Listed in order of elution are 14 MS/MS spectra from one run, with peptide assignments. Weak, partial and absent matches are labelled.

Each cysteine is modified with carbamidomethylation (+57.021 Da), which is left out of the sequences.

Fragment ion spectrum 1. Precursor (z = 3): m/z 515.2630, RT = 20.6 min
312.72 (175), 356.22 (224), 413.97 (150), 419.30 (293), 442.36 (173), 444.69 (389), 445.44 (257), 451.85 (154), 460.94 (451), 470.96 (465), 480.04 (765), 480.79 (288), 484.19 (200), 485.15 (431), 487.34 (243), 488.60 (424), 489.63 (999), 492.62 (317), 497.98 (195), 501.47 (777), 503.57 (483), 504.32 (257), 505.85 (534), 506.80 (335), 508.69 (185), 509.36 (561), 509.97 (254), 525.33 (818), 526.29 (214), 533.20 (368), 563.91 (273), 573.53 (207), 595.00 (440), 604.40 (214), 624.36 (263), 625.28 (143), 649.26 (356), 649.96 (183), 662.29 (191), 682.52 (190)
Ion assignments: -
Candidate: no peptide assigned

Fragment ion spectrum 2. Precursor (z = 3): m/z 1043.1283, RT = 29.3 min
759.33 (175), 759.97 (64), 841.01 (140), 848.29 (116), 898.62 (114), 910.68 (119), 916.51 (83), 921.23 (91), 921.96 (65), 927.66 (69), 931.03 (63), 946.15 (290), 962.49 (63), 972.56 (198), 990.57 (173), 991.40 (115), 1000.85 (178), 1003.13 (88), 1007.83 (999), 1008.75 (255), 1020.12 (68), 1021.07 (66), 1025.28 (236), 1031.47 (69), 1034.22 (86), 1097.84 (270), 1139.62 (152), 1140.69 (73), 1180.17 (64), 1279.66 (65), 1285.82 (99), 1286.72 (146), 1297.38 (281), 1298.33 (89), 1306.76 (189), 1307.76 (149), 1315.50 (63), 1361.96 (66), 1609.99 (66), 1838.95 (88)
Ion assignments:
- y25+++, 946.15
- y23++, 1297.38
- y19++, 1097.84
- b23-H2O++ or y11, 1306.76
- y13++, 759.33
- y14++, 841.01
- y15++, 898.62
- b8-NH3, 916.51
- y24++, 1361.96
Candidate: EYLENGNIVNSVN[+0.9840]YPNCSMGVCNSVHR (prob. 40%); else EYLEN[+0.9840]GNIVNSVNYPNCSMGVCNSVHR (prob. 20%); else EYLENGNIVNSVNYPN[+0.9840]CSMGVCNSVHR (prob. 10%); else EYLENGNIVNSVNYPNCSMGVCN[+0.9840]SVHR (prob. 10%)

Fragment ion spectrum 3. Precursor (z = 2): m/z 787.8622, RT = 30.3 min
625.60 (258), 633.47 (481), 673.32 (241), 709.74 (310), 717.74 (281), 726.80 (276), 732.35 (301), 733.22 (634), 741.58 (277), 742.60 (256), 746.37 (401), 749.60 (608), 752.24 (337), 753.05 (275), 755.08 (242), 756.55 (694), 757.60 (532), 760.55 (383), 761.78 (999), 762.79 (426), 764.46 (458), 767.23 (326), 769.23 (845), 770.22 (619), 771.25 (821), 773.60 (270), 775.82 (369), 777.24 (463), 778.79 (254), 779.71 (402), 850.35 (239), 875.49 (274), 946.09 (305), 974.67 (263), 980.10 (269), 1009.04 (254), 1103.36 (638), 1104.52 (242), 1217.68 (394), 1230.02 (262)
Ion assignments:
- y9, 1103.36
- y5, 633.47
- y6, 746.37
- y7, 875.49
- p-H2O++, 778.79
- y9 M+1, 1104.52
- y11++, 673.32
Candidate: NDELNNQ[+0.9840]LEDLEK (prob. 50%); else NDELNN[+0.9840]QLEDLEK (prob. 15%); else NDELN[+0.9840]NQLEDLEK (prob. 15%)

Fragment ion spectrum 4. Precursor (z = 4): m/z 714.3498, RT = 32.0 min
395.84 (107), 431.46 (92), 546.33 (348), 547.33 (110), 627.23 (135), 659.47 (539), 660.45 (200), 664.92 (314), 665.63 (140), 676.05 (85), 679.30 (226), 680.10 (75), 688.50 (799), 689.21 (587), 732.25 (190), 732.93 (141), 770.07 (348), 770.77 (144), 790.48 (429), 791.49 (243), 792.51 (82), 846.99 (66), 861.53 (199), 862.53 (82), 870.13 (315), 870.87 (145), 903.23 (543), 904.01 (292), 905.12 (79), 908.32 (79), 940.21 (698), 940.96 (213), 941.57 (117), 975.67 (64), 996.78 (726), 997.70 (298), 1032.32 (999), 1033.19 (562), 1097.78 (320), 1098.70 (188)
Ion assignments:
- b20++, 1032.32
- y14++, 688.50
- b19++, 996.78
- b18++, 940.21
- b26+++, 903.23
- y6, 659.47
- y7, 790.48
- y5, 546.33
- b22+++, 770.07
- b21++, 1097.78
- b25+++, 870.13
- b19+++, 664.92
- y7 M+1, 791.49
- y6 M+1, 660.45
- y8, 861.53
- b21+++, 732.25
- b18+++, 627.23
- y5 M+1, 547.33
- y7++, 395.84
- y8++, 431.46
- y8 M+1, 862.53
Candidate: ILEEMGLEHCGAHGTTAALAMLNDAVK via the M+2 peak (prob. 90%)
Formula: C120H198N34O40S3 | Residues whose order the peaks leave open: I1-H13, G14-A18, N23-A25

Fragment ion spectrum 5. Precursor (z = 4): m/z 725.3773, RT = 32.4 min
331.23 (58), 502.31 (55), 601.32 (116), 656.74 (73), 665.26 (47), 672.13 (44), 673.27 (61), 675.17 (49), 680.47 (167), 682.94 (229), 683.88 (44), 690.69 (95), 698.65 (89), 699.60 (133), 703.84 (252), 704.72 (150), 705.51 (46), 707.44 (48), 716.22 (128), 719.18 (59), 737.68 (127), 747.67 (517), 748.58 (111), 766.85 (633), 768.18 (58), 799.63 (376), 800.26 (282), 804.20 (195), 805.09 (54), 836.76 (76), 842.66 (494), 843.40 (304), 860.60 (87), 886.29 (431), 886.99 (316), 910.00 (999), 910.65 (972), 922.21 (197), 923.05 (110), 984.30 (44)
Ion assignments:
- y27+++, 910.00
- y23+++, 766.85
- y15++, 747.67
- y25+++, 842.66
- y26+++, 886.29
- y24+++, 799.63
- b19-H2O++, 886.99
- y21+++, 703.84
- y16++, 804.20
- y20+++, 680.47
- y22+++, 737.68
- b6, 601.32
- y13++, 690.69
- y14++, 719.18
- b5, 502.31
- y19++, 984.30
Candidate: GIAMEVSTAASCLIGGSNAVIVKHPESAK via the M+1 peak (prob. 90%)
Formula: C123H209N35O41S2 | Species: Eubacterium limosum | Residues whose order the peaks leave open: G1-I2, S11-L13, S17-K29

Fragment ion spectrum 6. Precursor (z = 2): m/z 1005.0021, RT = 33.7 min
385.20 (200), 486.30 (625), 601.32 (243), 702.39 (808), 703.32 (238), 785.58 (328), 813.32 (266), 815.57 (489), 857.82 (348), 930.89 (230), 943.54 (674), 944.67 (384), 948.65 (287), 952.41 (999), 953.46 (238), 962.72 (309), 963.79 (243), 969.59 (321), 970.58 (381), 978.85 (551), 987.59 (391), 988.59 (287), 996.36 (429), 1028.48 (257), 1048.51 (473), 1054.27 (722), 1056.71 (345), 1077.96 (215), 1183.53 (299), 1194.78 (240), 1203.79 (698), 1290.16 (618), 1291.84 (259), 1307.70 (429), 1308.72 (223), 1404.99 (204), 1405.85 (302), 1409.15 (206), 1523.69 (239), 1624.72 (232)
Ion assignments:
- y6, 702.39
- y10, 1203.79
- y8, 943.54
- y4, 486.30
- y7, 815.57
- b10-H2O, 1048.51
- p-H2O++, 996.36
- b12, 1307.70
- y8 M+1, 944.67
- y9, 1056.71
- y17++, 948.65
- y5, 601.32
- b11, 1194.78
- b14, 1523.69
- y6 M+1, 703.32
- b15, 1624.72
- b12 M+1, 1308.72
- y12, 1404.99
- y3, 385.20
Candidate: IN[+0.9840]GMTSNSFIQITDTPLR (prob. 70%); else INGMTSN[+0.9840]SFIQITDTPLR (prob. 20%)

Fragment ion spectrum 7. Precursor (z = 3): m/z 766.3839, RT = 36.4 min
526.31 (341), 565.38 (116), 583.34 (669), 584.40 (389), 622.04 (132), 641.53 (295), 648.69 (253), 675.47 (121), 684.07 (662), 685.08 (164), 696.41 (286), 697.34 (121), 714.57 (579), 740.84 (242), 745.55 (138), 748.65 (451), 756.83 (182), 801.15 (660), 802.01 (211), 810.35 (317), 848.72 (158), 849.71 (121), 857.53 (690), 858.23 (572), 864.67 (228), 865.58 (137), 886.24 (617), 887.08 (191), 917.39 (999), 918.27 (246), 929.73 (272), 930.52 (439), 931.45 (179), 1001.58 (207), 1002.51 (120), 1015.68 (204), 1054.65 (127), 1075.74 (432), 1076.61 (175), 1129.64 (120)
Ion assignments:
- y5, 583.34
- b16++, 858.23
- y8, 930.52
- y4, 526.31
- y6, 696.41
- y9, 1001.58
- y8 M+1, 931.45
- y11++, 622.04
- y6 M+1, 697.34
- b13-H2O++, 675.47
- y10, 1129.64
- y9 M+1, 1002.51
- y10++ or y5-H2O, 565.38
Candidate: SDFVLN[+0.9840]HAGILQAYALGSYEK (prob. 45%); else SDFVLNHAGILQAYALGSYEK via the M+1 peak (prob. 20%); else SDFVLNHAGILQ[+0.9840]AYALGSYEK (prob. 15%)
Species: Eubacterium limosum

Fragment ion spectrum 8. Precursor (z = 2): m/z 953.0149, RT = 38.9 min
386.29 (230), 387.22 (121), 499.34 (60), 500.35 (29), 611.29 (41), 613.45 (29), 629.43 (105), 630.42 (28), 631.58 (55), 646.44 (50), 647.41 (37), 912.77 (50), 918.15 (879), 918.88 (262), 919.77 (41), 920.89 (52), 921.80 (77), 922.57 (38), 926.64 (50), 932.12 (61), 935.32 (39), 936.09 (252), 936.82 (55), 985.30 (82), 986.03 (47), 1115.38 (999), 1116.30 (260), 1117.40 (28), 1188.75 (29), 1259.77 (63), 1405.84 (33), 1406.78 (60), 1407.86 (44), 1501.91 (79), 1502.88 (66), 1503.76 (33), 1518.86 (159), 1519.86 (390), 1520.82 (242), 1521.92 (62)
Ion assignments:
- b14, 1519.86
- b14 M+1, 1520.82
- y3, 386.29
- y5-NH3, 629.43
- b14-H2O, 1501.91
- b12, 1259.77
- y4, 499.34
- b13, 1406.78
- b9-H2O, 926.64
- y5, 646.44
- b13 M+1, 1407.86
- y10, 1188.75
- y5-NH3 M+1, 630.42
Candidate: TFNLAGLQVSN[+0.9840]IFIPNR (prob. 60%); else TFNLAGLQ[+0.9840]VSNIFIPNR (prob. 5%)

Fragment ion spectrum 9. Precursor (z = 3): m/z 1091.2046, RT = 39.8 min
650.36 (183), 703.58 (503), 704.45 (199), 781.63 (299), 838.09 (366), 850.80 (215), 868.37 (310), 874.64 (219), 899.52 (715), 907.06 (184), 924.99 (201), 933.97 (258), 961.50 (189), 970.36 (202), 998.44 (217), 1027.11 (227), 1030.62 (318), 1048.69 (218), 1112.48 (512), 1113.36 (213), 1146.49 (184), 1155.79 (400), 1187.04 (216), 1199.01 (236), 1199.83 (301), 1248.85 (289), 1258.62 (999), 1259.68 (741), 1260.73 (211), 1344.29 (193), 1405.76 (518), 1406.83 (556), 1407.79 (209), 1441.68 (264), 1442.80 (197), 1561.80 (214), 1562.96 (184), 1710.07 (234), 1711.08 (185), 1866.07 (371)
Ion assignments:
- y11, 1258.62
- y11 M+1, 1259.68
- y8, 899.52
- y12 M+1, 1406.83
- y12, 1405.76
- y20++, 1112.48
- y12++, 703.58
- y21++, 1155.79
- b19, 1866.07
- y15++, 838.09
- b11-H2O, 1030.62
- y14++, 781.63
- y23++, 1248.85
- b19++, 933.97
- y22++, 1199.01
- b17, 1710.07
- y18++, 1027.11
- b9, 874.64
- b11, 1048.69
- y9 or b20-H2O++, 998.44
- b23++, 1187.04
- y14, 1561.80
- y17++, 970.36
- b17 M+1, 1711.08
- y5-H2O, 650.36
Candidate: AVAIASYVVSSGLNTYLGVM[+15.9949]PYVSGSENFMK via the M+1 peak (prob. 55%); else AVAIASYVVSSGLN[+0.9840]TYLGVM[+15.9949]PYVSGSENFMK (prob. 25%)

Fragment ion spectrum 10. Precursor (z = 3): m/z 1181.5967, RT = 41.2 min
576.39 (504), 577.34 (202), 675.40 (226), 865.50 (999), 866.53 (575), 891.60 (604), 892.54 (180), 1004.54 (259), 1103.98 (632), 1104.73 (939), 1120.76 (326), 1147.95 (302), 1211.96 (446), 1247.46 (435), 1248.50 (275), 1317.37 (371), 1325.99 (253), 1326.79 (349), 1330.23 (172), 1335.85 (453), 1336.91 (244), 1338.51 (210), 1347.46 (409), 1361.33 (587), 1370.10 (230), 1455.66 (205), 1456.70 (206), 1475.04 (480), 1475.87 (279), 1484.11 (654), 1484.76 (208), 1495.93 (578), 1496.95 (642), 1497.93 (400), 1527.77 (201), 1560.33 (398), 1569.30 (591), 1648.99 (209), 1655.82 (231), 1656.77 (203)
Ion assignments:
- y19++, 1104.73
- b28++, 1484.11
- y8, 891.60
- b30++, 1569.30
- b26-H2O++, 1361.33
- y5, 576.39
- b14, 1335.85
- y22++, 1211.96
- y23++, 1247.46
- y25++, 1347.46
- b25++, 1326.79
- b11, 1120.76
- y20++, 1147.95
- y9, 1004.54
- b14 M+1, 1336.91
- b26++, 1370.10
- y6, 675.40
- y12, 1456.70
- y5 M+1, 577.34
- y13, 1527.77
- y8 M+1, 892.54
Candidate: GITVHDLISLAAGSPLNQVEACQ[+0.9840]YLSEVGLCAR (prob. 45%); else GITVHDLISLAAGSPLN[+0.9840]QVEACQYLSEVGLCAR (prob. 20%); else GITVHDLISLAAGSPLNQVEACQYLSEVGLCAR via the M+1 peak (prob. 15%); else GITVHDLISLAAGSPLNQ[+0.9840]VEACQYLSEVGLCAR (prob. 5%)

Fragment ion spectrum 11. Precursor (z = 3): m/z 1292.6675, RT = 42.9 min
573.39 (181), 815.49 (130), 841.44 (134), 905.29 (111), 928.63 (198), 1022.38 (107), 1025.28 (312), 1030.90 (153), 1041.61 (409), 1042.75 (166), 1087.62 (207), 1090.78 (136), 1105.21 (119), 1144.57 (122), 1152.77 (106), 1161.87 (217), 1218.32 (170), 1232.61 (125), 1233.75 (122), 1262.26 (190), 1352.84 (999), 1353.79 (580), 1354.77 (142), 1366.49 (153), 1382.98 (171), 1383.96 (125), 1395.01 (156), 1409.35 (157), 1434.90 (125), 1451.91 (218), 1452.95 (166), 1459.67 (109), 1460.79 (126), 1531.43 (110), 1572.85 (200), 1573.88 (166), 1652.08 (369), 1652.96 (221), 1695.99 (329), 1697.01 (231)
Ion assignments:
- y12, 1352.84
- y12 M+1, 1353.79
- y9, 1041.61
- b31++, 1652.08
- y15, 1695.99
- b20-H2O++, 1025.28
- y15 M+1, 1697.01
- y13, 1451.91
- b11, 1087.62
- b16, 1572.85
- y8, 928.63
- b24++, 1262.26
- y5, 573.39
- b16 M+1, 1573.88
- y9 M+1, 1042.75
- y13 M+1, 1452.95
- y25++, 1395.01
- y24++, 1366.49
- b21++, 1090.78
- b9, 841.44
- y7, 815.49
- y13-NH3, 1434.90
- b12, 1144.57
- y16++, 905.29
- b15, 1459.67
Candidate: IIAAGACAIDMGFPAITETYIN[+0.9840]EVPTLLLNQPDLTK via the M+1 peak (prob. 90%)
Formula: C174H280N40O55S2 | Residues whose order the peaks leave open: I1-I9, D10-M11, F13-A15, T17-Y20, N22-E23, P25-L27, N30-Q31, P32-K36

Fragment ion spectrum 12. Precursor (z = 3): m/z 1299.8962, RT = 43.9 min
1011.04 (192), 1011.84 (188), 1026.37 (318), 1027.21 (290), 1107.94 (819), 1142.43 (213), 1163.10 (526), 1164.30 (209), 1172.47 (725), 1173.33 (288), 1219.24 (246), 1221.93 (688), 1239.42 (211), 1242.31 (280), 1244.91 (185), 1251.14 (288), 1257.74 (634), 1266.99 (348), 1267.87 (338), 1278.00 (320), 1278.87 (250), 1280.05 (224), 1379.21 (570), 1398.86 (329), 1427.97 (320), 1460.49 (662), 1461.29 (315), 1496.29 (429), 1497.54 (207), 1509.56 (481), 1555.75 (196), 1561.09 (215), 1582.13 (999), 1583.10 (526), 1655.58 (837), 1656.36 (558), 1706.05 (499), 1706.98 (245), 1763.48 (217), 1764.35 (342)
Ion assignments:
- y28++, 1582.13
- y29++, 1655.58
- y19++, 1107.94
- y20++, 1172.47
- y21++, 1221.93
- y25++, 1460.49
- y22++, 1257.74
- y24++, 1379.21
- y30++, 1706.05
- y13, 1509.56
- y26++, 1496.29
- y18++, 1026.37
- y32+++, 1219.24
- b12-NH3, 1239.42
Candidate: DGAQDTFGDAYDQAVEYGEN[+0.9840]LKEQLQDMTDSVTDK (prob. 45%); else DGAQDTFGDAYDQAVEYGENLKEQLQ[+0.9840]DMTDSVTDK (prob. 15%); else DGAQDTFGDAYDQAVEYGENLKEQ[+0.9840]LQDMTDSVTDK (prob. 15%)

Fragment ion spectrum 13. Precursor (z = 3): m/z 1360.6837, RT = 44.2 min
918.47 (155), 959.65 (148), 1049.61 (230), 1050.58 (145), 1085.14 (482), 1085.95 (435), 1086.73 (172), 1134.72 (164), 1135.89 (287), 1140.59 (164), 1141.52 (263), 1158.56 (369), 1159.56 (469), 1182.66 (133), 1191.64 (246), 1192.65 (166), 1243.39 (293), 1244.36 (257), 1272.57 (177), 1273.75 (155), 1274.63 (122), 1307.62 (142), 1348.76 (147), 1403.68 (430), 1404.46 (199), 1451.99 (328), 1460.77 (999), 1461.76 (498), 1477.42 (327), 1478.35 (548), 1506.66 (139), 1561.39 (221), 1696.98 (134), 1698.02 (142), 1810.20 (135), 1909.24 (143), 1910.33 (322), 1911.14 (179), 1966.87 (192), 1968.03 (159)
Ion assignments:
- y29++, 1460.77
- y22++, 1085.14
- y28++, 1403.68
- b10, 1158.56
- b37++, 1910.33
- b10-NH3, 1141.52
- y10, 1049.61
- b11, 1272.57
- b10-H2O, 1140.59
- b11 M+1, 1273.75
- y9, 918.47
- y13, 1348.76
- y10 M+1, 1050.58
- b15 M+1, 1698.02
- b15, 1696.98
Candidate: EITPEQFLSINPDVIIVGGTGQ[+0.9840]ADAYDALMSDASLANLK via the M+2 peak (prob. 40%); else EITPEQFLSINPDVIIVGGTGQADAYDALMSDASLANLK via the M+3 peak (prob. 15%)

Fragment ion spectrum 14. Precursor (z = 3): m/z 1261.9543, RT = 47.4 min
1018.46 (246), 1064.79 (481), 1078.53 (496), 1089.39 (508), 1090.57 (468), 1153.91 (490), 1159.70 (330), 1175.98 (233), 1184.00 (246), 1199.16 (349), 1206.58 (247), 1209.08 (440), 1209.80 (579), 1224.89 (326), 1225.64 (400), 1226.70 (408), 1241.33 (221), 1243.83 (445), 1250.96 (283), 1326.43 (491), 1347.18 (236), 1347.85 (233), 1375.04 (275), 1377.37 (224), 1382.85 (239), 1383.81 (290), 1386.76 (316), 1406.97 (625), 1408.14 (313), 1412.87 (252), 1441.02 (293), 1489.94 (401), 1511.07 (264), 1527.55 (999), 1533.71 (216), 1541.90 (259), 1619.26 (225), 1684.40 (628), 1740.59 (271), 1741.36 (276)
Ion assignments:
- y30++, 1527.55
- y11, 1089.39
- y15, 1489.94
- b34++, 1740.59
- y10, 1018.46
- b27++, 1382.85
- b26++, 1347.18
Candidate: LTEGTNIGIGAQNMHYETSGAFTGEIAGEMLTAIGVK via the M+2 peak (prob. 60%)

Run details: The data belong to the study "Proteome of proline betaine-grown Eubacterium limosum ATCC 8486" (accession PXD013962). Derived from Eubacterium limosum. The study asks which enzymes let the human gut acetogen Eubacterium limosum demethylate proline betaine to N-methyl proline. Cells grown on defined medium with proline betaine were profiled by proteomics, and the proteomes were compared with lactate-grown cells to find the proline betaine:tetrahydrofolate methyltransferase system. Anaerobic cultures harvested at OD600 0.45; cryogrinding, RIPA and urea/thiourea lysis, TCA precipitation, trypsin digestion; 2D LC (high-pH C18, 8 fractions, then low-pH C18) on Orbitrap Fusion with CID/ETD ion-trap MS2. Conditions of this sample: strain: ATCC 8486; material: cells; medium: defined medium with 50 mM proline betaine; treatment: growth substrate proline betaine. Cleavage enzyme: trypsin. Which instrument? Orbitrap Fusion. Fragment masses are of low resolution, good to about 0.5 m/z.